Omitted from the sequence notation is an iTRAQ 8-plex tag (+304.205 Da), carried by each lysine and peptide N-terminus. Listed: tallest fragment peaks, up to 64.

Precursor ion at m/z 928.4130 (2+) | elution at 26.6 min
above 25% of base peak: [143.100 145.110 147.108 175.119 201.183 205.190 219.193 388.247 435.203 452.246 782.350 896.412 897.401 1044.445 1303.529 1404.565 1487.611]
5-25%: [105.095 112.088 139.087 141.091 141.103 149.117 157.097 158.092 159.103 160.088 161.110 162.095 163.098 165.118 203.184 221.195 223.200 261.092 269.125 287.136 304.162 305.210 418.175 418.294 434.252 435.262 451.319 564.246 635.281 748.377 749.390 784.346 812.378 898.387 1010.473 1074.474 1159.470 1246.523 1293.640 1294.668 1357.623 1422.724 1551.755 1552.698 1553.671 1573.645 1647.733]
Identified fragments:
imm(R-NH3)	112.09
y1-NH3	158.09
y1	175.12
y2-NH3	287.14
y2	304.16
y3-NH3	418.18
y3	435.20
b1	452.25
y4	564.25
y5	635.28
b5-CH4SO	748.38
y6	782.35
b5	812.38
precursor-CH4SO^2	896.41
b7-CH4SO	1010.47
y8	1044.45
b7	1074.47
y9	1159.47
y11	1303.53
b10-CH4SO	1357.62
y12	1404.57
Proposed peptides:
1) M[Oxidation]TGSDFDFAEMER	near certain, 99%
Elemental formula: C71[13C]7H118N19[15N]O28S2
Calculated monoisotopic mass: 1854.8071 Da
Matched intensity: 41%
Measured neutral mass: 1854.811 Da

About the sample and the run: Sampled organism(s): Acanthochromis polyacanthus. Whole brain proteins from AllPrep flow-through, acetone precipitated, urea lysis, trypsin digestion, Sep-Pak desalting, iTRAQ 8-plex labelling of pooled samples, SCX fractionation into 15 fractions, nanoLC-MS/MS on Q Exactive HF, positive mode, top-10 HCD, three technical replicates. Experimental condition: material: whole brain; time: juvenile, 5 weeks old; extract: protein, tryptic peptides, SCX fractionated; mixed channels: control and elevated CO2 (short-term, long-term, inter-generational) for sensitive and tolerant parental phenotypes. Proteolysis was carried out with trypsin. The experiment used Q Exactive HF as its mass spectrometer.